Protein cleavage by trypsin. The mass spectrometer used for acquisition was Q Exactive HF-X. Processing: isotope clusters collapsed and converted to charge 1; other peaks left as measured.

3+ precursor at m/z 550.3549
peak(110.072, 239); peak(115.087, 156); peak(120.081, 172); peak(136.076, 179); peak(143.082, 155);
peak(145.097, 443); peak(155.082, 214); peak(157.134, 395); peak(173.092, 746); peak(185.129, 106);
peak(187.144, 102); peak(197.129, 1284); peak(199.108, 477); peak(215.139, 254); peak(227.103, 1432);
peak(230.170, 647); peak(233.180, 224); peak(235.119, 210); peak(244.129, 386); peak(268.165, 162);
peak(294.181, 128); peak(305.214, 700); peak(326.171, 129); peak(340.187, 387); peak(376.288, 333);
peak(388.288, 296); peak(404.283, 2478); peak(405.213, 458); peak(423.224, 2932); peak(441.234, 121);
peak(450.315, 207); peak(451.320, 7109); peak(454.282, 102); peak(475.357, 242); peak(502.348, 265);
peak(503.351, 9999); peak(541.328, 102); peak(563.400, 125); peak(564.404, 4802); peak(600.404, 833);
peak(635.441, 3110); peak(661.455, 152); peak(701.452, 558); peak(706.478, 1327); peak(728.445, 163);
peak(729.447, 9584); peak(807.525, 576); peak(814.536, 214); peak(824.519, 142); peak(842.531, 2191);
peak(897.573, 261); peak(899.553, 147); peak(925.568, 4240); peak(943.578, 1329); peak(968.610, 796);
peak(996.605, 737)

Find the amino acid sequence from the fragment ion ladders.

The precursor's neutral mass is 1648.043 Da, given m/z 550.3549 and charge 3+.

Here is the y series, read from the C-terminus and starting from water plus a proton (19.018):
y1 451.320: +432.302 = K(+304.21)
y2 564.404: +113.084 = L/I
y3 635.441: +71.037 = A
y4 706.478: +71.037 = A
y5 807.525: +101.047 = T
Whole peptide (MH+) minus the last y ion: 841.53 = a stretch that the mass alone does not identify

b ions: N-terminus first, starting mass one proton (1.007):
b1 404.283: +403.276 = V with the terminal +304.21
b2 503.351: +99.068 = V
b3 600.404: +97.053 = P
b4 729.447: +129.043 = E
b5 842.531: +113.084 = L/I
b6 943.578: +101.047 = T

The match is [TMTpro]-VVPELTAALK[TMTpro] (calculated mass 1648.042 Da). These steps cannot tell L from I.

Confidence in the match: 99%
What each peak is: 115.09 [internal AA-CO]; 143.08 [internal AA]; 145.10 [internal TA-CO]; 155.08 [internal TA-H2O]; 157.13 [internal AL-CO]; 173.09 [internal TA]; 185.13 [internal AL]; 187.14 [internal LT-CO]; 197.13 [internal VP]; 199.11 [internal PE-CO]; 215.14 [internal LT]; 227.10 [internal PE]; 244.13 [internal TAA]; 305.21 [tag ion]; 326.17 [internal VPE]; 340.19 [internal PEL]; 376.29 [a1]; 404.28 [b1]; 441.23 [internal PELT]; 451.32 [y1]; 475.36 [a2]; 503.35 [b2]; 564.40 [y2]; 600.40 [b3]; 635.44 [y3]; 701.45 [a4]; 706.48 [y4]; 729.45 [b4]; 807.53 [y5]; 814.54 [a5]; 824.52 [b5-H2O]; 842.53 [b5]; 925.57 [b6-H2O]; 943.58 [b6]; 996.61 [b7-H2O]